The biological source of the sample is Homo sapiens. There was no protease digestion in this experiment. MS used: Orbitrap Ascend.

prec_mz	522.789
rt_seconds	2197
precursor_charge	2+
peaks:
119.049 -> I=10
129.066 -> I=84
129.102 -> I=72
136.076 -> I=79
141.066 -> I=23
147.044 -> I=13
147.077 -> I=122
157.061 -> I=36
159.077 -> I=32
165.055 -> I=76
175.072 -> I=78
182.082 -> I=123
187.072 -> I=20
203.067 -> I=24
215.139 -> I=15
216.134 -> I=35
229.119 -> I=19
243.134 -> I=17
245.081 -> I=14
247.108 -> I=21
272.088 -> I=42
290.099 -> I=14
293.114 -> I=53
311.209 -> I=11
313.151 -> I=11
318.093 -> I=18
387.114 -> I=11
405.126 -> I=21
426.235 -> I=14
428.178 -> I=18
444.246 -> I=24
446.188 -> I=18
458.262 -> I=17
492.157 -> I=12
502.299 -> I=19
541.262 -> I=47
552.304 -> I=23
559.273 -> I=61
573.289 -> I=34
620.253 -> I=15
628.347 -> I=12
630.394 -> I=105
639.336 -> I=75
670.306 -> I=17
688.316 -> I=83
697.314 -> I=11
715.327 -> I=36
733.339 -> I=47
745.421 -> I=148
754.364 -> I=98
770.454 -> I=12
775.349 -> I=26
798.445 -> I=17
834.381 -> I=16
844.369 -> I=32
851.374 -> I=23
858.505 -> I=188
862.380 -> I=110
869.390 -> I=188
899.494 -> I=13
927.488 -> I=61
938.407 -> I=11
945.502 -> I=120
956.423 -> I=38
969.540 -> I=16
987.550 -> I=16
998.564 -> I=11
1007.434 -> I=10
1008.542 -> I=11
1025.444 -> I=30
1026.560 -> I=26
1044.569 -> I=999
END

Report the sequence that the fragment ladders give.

Precursor record: m/z 522.789 | charge 2+ | neutral mass 1043.563 Da.

For the y series, read from the C-terminus and start from water plus a proton (19.018):
y? 502.299: +483.281 = an unread stretch
y? 630.394: +128.095 = K
y? 745.421: +115.027 = D
y? 858.505: +113.084 = L/I
y? 987.550: +129.045 = E
From the end of the y ladder to the whole peptide (MH+): 57.02 = G

For the b series, read from the N-terminus and start from a proton (1.007):
b? 187.072: +186.065 = a gap that could be W, or A + D, or E + G
b? 798.445: +611.373 = an unread stretch
b? 927.488: +129.043 = E
Delta (MH+ - H2O - last b): 99.07 = V

The complement of y 502.299 lies 255.17 from b 798.445: a gap that could be R + V

Combined: GELDK{255.17}EV. These steps give only the mass of each gap. Any L could be I.

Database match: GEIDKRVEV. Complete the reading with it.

Gap 255.17 -> RV (255.170)
Whole peptide: calculated 1043.561 Da, measured 1043.563.

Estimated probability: 0.99
Peaks accounted for: 1044.569 is parent | 858.505 is y7 | 745.421 is y6 | 630.394 is y5 | 927.488 is b8 | 159.077 is a2 | 187.072 is b2 | 502.299 is y4 | 229.119 is y2-H2O | 798.445 is b7 | 987.550 is y8 | 969.540 is y8-H2O | 899.494 is a8 | 770.454 is a7
Likely interfering peptide: SSDDSKLEY, charge 2, m/z 522.23; its peaks: 175.072 is b2 | 182.082 is y1 | 290.099 is b3 | 405.126 is b4 | 492.157 is b5 | 552.304 is y4 | 620.253 is b6 | 639.336 is y5 | 733.339 is b7 | 754.364 is y6 | 862.380 is b8 | 869.390 is y7 | 956.423 is y8